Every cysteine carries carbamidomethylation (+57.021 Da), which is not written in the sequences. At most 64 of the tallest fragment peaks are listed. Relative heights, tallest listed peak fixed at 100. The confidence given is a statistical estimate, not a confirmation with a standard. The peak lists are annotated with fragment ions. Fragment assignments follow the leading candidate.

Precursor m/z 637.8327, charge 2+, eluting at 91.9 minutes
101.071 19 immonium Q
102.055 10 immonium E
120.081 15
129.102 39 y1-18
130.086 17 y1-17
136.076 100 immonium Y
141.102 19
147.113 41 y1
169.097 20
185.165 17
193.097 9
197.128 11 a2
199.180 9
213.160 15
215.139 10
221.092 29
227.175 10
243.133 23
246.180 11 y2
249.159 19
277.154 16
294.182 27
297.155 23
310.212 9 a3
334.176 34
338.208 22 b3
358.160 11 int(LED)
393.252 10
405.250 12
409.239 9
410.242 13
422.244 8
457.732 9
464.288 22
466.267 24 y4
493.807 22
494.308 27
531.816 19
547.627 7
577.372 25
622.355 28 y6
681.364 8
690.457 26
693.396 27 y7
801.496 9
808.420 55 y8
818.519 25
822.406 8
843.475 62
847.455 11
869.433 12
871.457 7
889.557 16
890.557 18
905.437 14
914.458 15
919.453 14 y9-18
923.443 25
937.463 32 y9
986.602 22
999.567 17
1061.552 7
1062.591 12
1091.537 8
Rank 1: (pyro)-QILEDAGVGYVK (near certain, 99%)
Modifications: cyclisation to pyroglutamate on the N-terminus; Formula: C58H91N13O19; Error: -3.6 ppm; Share of listed intensity explained: 37%; Bonds covered: 7 of 11; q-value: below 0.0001; Protein: Phosphoribosylformylglycinamidine synthase (purL, A0A6N2TJN0); Position in protein: 887-898; Order taken from the database: Q1-L3, G7-V8, G9-Y10
Probable second peptide in the scan: YGLGSKDTTPAQIIAVFK (3+), giving 221.092 -> b2, 294.182 -> y2, 334.176 -> b3, 393.252 -> y3, 464.288 -> y4, 577.372 -> y5, 690.457 -> y6, 818.519 -> y7, 923.443 -> b9, 986.602 -> y9, 1091.537 -> b11

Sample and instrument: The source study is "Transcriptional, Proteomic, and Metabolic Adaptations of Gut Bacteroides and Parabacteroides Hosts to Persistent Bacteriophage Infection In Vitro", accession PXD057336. Proteins were subjected to digestion with trypsin. Recorded with HCD fragmentation (instrument: Orbitrap Exploris 480).